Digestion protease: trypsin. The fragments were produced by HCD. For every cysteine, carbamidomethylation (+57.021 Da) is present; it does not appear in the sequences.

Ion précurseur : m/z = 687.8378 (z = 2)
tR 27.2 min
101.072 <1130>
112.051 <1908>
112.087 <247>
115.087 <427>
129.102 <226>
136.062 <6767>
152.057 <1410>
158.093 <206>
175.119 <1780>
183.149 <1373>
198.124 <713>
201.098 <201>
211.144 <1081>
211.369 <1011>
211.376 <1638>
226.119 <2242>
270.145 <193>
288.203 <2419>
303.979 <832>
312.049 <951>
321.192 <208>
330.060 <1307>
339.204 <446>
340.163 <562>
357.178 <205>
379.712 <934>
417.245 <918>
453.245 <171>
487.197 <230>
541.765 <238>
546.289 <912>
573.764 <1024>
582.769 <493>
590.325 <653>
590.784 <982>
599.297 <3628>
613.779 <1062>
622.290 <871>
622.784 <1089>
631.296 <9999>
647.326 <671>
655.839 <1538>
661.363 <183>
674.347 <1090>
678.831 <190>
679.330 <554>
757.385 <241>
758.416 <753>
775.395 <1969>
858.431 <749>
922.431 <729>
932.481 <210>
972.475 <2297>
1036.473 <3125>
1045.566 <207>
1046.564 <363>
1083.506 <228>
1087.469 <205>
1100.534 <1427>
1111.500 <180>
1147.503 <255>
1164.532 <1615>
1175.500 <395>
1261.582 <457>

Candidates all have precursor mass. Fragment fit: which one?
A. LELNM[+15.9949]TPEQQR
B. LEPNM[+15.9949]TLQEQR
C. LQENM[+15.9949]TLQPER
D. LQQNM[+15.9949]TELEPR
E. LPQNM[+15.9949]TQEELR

Which one? E, LPQNM[+15.9949]TQEELR.

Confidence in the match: firm
Explained peaks: 101.072 is imm. Q, 112.087 is imm. R-NH3, 158.093 is y1-NH3+, 175.119 is y1+, 183.149 is a2+, 198.124 is internal PQ-CO, 211.144 is b2+, 226.119 is internal PQ, 288.203 is y2+, 321.192 is b3-H2O+, 339.204 is b3+, 340.163 is internal PQN, 417.245 is y3+, 453.245 is b4+, 487.197 is internal PQNM[+15.9949], 546.289 is y4+, 573.764 is y9-H2O++, 582.769 is y9++, 599.297 is y10-CH4SO++, 622.290 is y10-H2O++, 622.784 is y10-NH3++, 631.296 is y10++, 655.839 is precursor-CH4SO++, 674.347 is y5+, 678.831 is precursor-H2O++, 679.330 is precursor-NH3++, 757.385 is y6-H2O+, 775.395 is y6+, 858.431 is y7-CH4SO+, 922.431 is y7+, 972.475 is y8-CH4SO+, 1036.473 is y8+, 1087.469 is b9+, 1100.534 is y9-CH4SO+, 1147.503 is y9-NH3+, 1164.532 is y9+, 1261.582 is y10+